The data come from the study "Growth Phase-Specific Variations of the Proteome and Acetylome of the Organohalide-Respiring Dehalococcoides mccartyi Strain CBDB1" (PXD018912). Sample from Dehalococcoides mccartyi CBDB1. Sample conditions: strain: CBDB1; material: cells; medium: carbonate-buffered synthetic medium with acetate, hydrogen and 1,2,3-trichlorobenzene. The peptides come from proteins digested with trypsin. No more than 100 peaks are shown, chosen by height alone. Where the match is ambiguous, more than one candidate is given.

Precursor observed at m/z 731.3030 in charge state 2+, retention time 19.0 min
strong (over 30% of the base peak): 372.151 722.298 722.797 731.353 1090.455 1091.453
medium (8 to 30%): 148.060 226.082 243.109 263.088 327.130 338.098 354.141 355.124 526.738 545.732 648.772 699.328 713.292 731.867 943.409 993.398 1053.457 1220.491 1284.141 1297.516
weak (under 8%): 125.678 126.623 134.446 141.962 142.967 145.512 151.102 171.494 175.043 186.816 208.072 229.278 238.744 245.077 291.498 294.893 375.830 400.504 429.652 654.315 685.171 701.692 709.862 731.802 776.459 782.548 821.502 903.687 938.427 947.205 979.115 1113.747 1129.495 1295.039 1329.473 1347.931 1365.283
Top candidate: QNEPGAKETDEDE - 0.90
Modified residues: none
Monoisotopic mass: 1460.5903 Da
Backbone bonds with an ion: 5 of 12
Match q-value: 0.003
Protein's organism: Dehalococcoides mccartyi
Observed mass: 1460.591 Da
Assigned peaks:
- 148.060: y1
- 226.082: b2-NH3
- 243.109: b2
- 245.077: y2-H2O
- 263.088: y2
- 354.141: b3-H2O
- 355.124: b3-NH3
- 372.151: b3
- 526.738: b10-H2O^2
- 545.732: y10^2
- 648.772: b12-H2O^2
- 722.298: precursor-H2O^2
- 722.797: precursor-H2O^2 iso1
- 938.427: b9-NH3
- 993.398: y9
- 1053.457: b10-NH3
- 1090.455: y10
- 1091.453: y10 iso1
- 1297.516: b12-NH3